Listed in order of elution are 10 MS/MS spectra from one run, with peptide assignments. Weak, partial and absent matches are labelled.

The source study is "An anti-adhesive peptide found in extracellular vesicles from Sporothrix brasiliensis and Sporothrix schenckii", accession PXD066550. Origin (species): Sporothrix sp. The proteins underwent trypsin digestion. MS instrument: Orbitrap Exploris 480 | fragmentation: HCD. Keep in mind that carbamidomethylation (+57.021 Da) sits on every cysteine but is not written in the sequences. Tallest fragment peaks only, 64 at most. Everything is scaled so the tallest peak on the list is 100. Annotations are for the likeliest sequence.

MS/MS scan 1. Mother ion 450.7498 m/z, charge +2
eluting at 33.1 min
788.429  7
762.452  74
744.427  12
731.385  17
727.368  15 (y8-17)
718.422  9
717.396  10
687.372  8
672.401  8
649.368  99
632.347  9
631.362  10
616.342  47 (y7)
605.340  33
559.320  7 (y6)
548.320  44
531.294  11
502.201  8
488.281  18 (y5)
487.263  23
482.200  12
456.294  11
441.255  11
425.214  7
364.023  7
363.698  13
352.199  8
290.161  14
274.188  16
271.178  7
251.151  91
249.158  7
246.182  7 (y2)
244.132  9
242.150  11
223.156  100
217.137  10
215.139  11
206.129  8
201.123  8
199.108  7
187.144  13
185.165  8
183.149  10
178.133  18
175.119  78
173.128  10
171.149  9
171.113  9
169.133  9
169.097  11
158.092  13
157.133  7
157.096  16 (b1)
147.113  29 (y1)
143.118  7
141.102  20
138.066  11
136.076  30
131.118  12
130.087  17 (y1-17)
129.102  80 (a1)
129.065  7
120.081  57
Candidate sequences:
1. (carb)-LQGAGNAVK: moderate, 75%
2. anything else: very weak, 25%

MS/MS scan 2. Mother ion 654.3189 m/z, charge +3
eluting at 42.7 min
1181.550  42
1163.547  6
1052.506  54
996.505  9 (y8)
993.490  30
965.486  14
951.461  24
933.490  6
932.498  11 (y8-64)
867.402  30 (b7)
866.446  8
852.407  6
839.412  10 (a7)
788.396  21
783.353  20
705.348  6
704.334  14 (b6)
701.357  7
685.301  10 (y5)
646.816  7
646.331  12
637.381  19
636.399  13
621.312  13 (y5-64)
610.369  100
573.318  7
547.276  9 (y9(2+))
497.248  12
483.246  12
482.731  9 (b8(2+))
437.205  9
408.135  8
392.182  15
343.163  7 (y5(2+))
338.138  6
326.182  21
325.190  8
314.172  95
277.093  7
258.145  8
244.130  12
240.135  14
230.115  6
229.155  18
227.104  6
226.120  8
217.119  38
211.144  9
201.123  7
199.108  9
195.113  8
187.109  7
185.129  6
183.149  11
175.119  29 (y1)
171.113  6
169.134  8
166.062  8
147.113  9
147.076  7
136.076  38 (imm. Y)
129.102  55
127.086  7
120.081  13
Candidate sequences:
1. EGRPTYYPPLTPHEM(ox)R isolated at M+1: weak, 40%
2. anything else: weak, 60%

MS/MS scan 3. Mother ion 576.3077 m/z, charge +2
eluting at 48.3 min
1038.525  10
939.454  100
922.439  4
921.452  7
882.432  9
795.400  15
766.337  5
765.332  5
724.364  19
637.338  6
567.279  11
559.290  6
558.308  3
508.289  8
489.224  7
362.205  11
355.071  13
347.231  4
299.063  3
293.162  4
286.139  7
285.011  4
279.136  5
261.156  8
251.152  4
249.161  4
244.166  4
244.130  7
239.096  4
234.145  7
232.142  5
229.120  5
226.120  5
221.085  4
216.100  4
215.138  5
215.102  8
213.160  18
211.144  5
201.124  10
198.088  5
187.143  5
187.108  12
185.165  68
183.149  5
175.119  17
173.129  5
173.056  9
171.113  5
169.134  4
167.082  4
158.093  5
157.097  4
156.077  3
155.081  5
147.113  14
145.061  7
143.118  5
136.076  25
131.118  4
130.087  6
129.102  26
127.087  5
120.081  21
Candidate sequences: no confident match

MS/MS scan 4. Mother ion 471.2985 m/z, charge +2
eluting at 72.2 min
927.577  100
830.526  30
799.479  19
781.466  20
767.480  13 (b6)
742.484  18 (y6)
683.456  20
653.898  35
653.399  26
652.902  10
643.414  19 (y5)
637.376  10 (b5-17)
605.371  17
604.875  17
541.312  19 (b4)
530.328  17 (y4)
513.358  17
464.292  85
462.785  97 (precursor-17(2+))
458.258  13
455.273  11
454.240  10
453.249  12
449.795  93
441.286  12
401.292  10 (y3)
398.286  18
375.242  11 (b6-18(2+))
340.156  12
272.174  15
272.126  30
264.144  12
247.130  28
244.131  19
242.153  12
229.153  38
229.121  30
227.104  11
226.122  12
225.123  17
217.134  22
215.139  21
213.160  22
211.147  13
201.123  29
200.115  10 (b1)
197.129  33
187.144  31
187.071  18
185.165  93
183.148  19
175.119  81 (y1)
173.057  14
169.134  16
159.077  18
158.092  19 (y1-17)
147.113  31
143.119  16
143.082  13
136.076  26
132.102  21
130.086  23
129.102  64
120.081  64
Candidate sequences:
1. (carb)-RVIELLR: strong, 85%
2. anything else: very weak, 15%

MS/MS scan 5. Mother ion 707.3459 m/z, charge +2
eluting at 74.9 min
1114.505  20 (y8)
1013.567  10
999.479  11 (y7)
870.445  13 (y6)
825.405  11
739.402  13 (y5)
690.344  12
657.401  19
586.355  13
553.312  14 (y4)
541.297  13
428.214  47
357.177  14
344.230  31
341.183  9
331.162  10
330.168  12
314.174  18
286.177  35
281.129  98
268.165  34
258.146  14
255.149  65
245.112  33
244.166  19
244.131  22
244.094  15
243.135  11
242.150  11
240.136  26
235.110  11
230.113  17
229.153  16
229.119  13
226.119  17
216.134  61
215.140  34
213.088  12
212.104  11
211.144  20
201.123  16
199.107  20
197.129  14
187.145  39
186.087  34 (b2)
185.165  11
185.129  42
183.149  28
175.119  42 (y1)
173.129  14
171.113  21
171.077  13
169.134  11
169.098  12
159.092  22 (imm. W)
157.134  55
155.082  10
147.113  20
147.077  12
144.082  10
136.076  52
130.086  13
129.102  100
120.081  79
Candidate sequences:
1. ANIDEMWQHLR isolated at M+1: strong, 85%
2. anything else: very weak, 15%

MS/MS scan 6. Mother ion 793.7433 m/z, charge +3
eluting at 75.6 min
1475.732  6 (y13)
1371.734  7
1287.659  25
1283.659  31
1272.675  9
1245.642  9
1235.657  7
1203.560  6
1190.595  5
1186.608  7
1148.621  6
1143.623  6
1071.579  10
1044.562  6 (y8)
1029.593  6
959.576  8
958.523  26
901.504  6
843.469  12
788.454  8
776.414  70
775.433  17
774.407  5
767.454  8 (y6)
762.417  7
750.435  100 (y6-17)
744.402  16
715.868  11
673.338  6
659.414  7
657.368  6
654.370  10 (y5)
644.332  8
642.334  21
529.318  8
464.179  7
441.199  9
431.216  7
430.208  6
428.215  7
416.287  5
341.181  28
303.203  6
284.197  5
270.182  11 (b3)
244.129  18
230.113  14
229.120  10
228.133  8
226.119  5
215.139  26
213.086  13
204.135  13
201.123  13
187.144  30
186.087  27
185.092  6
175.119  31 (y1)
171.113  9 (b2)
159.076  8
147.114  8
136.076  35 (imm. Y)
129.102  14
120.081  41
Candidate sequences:
1. IGVVQTAYAN(deam)GASTNYITQHLR isolated at M+1: moderate, 70%
2. anything else: very weak, 30%

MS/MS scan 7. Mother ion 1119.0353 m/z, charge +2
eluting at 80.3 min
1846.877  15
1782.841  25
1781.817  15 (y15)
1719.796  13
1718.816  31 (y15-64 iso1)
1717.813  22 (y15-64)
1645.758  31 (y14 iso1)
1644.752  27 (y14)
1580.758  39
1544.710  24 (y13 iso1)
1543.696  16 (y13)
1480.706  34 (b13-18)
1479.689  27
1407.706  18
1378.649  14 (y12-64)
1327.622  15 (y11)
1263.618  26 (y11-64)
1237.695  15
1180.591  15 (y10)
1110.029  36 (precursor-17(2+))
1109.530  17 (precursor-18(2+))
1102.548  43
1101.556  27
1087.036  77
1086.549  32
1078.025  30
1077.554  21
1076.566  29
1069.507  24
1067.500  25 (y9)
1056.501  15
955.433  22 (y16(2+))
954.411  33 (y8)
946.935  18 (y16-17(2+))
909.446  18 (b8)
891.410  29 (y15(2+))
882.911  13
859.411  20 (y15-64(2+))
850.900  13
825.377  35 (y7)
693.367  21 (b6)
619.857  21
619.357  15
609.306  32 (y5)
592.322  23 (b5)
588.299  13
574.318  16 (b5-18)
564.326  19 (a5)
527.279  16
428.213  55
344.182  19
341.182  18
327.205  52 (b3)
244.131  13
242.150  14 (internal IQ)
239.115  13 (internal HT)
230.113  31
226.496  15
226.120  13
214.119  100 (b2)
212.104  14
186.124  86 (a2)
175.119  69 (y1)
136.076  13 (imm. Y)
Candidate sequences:
1. NVIQHTTDM(ox)LLESEGYVDR isolated at M+1: very strong, 99%

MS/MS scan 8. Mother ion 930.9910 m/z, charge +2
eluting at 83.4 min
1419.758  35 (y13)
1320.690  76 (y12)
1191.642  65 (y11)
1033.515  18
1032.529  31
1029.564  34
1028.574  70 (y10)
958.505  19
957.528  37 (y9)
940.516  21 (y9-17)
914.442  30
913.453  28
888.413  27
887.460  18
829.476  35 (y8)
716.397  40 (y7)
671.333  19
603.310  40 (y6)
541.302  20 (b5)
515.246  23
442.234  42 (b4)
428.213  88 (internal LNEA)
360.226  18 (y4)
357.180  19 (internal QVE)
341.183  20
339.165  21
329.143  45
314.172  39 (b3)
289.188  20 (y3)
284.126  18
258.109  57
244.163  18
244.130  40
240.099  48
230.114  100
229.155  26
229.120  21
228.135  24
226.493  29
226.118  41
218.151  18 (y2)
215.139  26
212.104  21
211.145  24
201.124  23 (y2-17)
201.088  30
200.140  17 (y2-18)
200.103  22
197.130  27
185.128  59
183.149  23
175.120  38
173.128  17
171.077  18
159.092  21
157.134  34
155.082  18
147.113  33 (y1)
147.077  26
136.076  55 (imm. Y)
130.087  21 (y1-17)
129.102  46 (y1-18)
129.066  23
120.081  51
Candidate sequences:
1. VAE(me)QVEYAQLLNEAAAK: weak, 40%
2. anything else: weak, 60%

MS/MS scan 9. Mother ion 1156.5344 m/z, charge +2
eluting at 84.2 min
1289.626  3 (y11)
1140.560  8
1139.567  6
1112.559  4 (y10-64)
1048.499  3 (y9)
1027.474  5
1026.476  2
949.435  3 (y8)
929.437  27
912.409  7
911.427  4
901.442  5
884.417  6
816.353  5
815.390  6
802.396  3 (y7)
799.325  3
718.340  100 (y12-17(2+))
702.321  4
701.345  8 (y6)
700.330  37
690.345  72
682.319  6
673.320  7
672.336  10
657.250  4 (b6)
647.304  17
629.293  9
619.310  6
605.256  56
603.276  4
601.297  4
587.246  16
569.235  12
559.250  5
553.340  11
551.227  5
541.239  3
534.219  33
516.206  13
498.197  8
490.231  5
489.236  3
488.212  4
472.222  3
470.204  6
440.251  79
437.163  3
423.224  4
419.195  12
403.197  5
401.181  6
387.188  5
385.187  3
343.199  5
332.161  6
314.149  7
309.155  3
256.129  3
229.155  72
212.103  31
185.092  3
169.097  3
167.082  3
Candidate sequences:
1. GDNPSWTTYLQVM(ox)TPEQAEK isolated at M+1: weak, 45%
2. anything else: weak, 55%

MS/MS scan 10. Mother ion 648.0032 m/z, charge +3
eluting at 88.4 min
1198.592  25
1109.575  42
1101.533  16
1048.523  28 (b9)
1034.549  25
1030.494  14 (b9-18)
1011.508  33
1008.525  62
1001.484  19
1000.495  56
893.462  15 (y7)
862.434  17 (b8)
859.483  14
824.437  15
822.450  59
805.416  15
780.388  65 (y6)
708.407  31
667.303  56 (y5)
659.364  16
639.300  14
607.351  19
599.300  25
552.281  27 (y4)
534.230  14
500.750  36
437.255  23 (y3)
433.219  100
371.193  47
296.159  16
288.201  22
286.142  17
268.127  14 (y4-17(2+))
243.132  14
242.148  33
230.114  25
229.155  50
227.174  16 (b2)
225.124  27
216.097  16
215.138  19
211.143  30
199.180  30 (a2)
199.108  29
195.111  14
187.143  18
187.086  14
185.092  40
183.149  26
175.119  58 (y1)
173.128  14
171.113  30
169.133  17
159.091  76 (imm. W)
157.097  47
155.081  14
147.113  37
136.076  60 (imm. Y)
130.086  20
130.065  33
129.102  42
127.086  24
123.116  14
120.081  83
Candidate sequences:
1. LINHPEASWILDDVYR isolated at M+1: very strong, 99%